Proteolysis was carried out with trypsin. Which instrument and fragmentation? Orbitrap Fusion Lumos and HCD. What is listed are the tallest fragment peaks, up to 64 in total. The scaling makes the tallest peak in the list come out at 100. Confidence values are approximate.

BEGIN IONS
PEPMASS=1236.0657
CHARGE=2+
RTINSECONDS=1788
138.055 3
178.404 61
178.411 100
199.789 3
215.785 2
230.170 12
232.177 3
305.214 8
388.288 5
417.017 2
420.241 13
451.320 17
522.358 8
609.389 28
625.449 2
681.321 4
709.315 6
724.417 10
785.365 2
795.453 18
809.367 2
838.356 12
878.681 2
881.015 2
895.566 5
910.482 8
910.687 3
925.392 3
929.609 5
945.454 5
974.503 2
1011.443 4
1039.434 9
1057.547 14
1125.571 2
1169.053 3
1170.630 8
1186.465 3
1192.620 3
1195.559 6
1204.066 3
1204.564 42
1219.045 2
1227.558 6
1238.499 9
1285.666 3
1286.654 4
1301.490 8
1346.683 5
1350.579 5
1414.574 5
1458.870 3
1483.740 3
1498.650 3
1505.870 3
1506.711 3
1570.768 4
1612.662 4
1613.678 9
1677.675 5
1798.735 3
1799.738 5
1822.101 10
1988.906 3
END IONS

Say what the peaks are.
  305.214 cleaved tag
  420.241 b1
  451.320 y1
  522.358 y2
  609.389 y3
  681.321 a3
  709.315 b3
  724.417 y4
  795.453 y5
  838.356 b4
  910.482 y6
  925.392 b5
  1011.443 a6
  1039.434 b6
  1057.547 y7
  1170.630 y8
  1186.465 b7
  1204.066 p-CH4SO++
  1227.558 p-NH3++
  1285.666 y9
  1301.490 b8
  1350.579 b9-CH4SO
  1414.574 b9
  1798.735 b13-CH4SO
  1799.738 b13-CH4SO 13C

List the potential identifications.
(tmtpro)-DC(cam)EESNM(ox)DIFDADSAK(tmtpro)
Reliability: almost certain
Lower-ranked matches: none found

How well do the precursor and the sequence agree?
The calculated value is m/z 1236.0635, and the resulting error is +1.8 ppm.

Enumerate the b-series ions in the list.
b1, b3, b4, b5, b6, b7, b8 and b9.

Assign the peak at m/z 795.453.
Ion: y5. m/z: 795.453. Corresponds to the last 5 residues (ADSAK), charge 1+.

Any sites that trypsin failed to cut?
There are none.